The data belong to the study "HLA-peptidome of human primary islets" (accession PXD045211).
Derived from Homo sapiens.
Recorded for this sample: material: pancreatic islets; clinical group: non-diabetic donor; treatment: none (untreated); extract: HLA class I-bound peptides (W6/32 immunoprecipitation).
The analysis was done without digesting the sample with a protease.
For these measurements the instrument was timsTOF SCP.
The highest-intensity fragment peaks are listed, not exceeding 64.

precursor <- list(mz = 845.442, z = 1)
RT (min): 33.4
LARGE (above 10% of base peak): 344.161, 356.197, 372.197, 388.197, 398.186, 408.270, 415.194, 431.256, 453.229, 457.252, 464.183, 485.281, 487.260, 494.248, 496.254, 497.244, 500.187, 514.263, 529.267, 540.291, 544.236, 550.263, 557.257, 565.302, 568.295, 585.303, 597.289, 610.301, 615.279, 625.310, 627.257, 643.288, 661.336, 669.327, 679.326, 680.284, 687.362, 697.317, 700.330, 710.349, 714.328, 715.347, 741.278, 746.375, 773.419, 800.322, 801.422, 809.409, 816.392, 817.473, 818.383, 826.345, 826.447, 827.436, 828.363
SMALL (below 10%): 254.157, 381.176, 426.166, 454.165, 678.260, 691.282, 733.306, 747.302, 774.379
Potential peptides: {"ASNAAVAEL": "very strong, 99%"}
Mods: none
Chemical formula: C35H60N10O14
Calculated monoisotopic mass: 844.4290 Da
Intensity explained: 37%
Cleavages seen: 7 of 8
Protein match: Trafficking protein particle complex subunit 13 (TRAPPC13, A5PLN9)
Species: Homo sapiens
Peak identities: 344.161 b4; 356.197 int NAAV; 415.194 b5; 431.256 y4; 496.254 b6-H2O; 497.244 b6-NH3; 514.263 b6; 568.295 b7-NH3; 585.303 b7; 687.362 y7; 697.317 b8-NH3; 714.328 b8; 774.379 y8; 827.436 precursor-H2O